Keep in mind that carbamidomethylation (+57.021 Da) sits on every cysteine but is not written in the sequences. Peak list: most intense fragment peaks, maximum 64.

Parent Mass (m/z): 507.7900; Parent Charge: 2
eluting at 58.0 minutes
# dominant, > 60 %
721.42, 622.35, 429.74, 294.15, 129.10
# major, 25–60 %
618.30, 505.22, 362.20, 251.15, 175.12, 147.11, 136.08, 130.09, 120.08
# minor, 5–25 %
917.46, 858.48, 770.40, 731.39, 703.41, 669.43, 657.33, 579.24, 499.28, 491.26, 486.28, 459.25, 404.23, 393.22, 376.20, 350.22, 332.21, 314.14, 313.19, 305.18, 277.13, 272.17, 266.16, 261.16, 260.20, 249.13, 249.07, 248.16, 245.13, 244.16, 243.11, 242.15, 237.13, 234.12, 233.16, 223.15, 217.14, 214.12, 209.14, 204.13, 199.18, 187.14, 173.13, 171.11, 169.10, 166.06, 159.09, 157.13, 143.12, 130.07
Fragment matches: y1 = 147.11, y2 = 248.16, y3 = 305.18, y4 = 362.20, y6 = 622.35, y7 = 721.42, y8 = 858.48, y8 2+ = 429.74, b2 = 294.15, b3 = 393.22, y1-NH3 = 130.09, y5-H2O = 491.26, y7-H2O = 703.41, a1 = 129.10, a2 = 266.16, parent-NH3 2+ = 499.28, int. HV-CO = 209.14, int. IF-CO = 233.16, int. HV = 237.13, int. IF = 261.16, int. HVI = 350.22, imm(F) = 120.08
Sequences that fit: {"(carb)-LHVIFGGTK": "firm"}
Mods: carbamylation on the N-terminus | Elemental formula: C47H75N13O12 | Calculated monoisotopic mass: 1013.5658 Da | Precursor error: -0.4 ppm | Explained intensity: 55% | Neutral mass: 1013.565 Da | Order not fixed by the main ion series: I4-F5

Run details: Sample species: Homo sapiens. Conditions of this sample: run type: fraction series; strain: HEK293; material: cells; dose: 1 mg peptide; fraction: 06. Cleaved with trypsin. For these spectra the fragmentation method was HCD.